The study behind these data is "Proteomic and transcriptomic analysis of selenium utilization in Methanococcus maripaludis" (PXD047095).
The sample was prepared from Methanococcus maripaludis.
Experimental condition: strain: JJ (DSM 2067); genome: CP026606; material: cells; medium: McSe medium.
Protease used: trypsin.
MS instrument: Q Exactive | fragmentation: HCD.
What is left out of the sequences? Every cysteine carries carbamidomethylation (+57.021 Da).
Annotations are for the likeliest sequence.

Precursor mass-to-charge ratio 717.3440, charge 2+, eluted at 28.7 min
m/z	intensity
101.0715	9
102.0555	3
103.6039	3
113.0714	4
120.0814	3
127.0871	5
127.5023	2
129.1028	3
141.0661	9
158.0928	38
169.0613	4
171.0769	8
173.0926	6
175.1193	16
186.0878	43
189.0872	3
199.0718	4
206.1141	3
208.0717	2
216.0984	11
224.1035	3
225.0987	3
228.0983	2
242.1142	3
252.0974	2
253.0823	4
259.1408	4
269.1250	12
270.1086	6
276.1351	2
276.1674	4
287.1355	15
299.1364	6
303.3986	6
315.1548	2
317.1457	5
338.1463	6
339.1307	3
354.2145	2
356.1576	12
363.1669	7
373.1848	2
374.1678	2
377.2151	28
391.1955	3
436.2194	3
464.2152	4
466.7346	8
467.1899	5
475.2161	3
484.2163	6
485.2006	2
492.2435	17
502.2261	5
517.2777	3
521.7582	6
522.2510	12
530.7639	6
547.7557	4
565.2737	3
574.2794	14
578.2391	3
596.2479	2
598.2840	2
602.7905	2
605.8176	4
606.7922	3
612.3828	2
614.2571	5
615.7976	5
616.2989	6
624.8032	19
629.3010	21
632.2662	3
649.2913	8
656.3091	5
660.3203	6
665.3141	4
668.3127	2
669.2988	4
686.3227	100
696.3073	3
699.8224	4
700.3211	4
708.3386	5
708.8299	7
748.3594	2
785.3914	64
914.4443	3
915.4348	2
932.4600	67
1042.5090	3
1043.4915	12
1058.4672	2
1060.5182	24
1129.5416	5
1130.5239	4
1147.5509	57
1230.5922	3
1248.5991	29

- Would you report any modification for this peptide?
  No modification to report.

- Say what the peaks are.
  175.1193 = y1 +R, 276.1674 = y2 +T, 377.2151 = y3 +T, 492.2435 = y4 +D, 629.3010 = y5 +H, 686.3227 = y6 +G, 785.3914 = y7 +V, 932.4600 = y8 +F, 466.7346 = y8 2+, 1060.5182 = y9 +Q, 530.7639 = y9 2+, 1147.5509 = y10 +S, 574.2794 = y10 2+, 1248.5991 = y11 +T, 624.8032 = y11 2+, 660.3203 = y12 2+ +A, 186.0878 = b2 +NA, 287.1355 = b3 +T, 374.1678 = b4 +S, 502.2261 = b5 +Q, 649.2913 = b6 +F, 748.3594 = b7 +V, 475.2161 = y4-NH3, 668.3127 = y6-H2O, 669.2988 = y6-NH3, 914.4443 = y8-H2O, 915.4348 = y8-NH3, 1042.5090 = y9-H2O, 1043.4915 = y9-NH3, 521.7582 = y9-H2O 2+, 522.2510 = y9-NH3 2+, 1129.5416 = y10-H2O, 1130.5239 = y10-NH3, 565.2737 = y10-H2O 2+, 1230.5922 = y11-H2O, 615.7976 = y11-H2O 2+, 169.0613 = b2-NH3, 269.1250 = b3-H2O, 270.1086 = b3-NH3, 356.1576 = b4-H2O, 484.2163 = b5-H2O, 485.2006 = b5-NH3, 632.2662 = b6-NH3, 158.0928 = a2, 259.1408 = a3, 708.3386 = prec-H2O 2+, 708.8299 = prec-NH3 2+, 171.0769 = internal TS-H2O, 173.0926 = internal AT, 189.0872 = internal TS, 216.0984 = internal SQ, 276.1351 = internal QF, 299.1364 = internal TSQ-H2O, 317.1457 = internal TSQ, 363.1669 = internal SQF, 464.2152 = internal TSQF, 101.0715 = immonium Q, 120.0814 = immonium F, 616.2989 = y11-H2O 2+ iso1

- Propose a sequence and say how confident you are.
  {"NATSQFVGHDTTR": 0.99}

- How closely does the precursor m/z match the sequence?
  A theoretical m/z of 717.3420 puts the error at +2.7 ppm.

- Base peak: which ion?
  Identity of m/z 686.3227: y6 - the last 6 residues (GHDTTR), charge 1+.

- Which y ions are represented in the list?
  y1, y2, y3, y4, y5, y6, y7, y8, y9, y10, y11 and y12.

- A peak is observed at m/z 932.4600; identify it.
  The signal at m/z 932.4600 corresponds to y8, namely the last 8 residues (FVGHDTTR), charge 1+.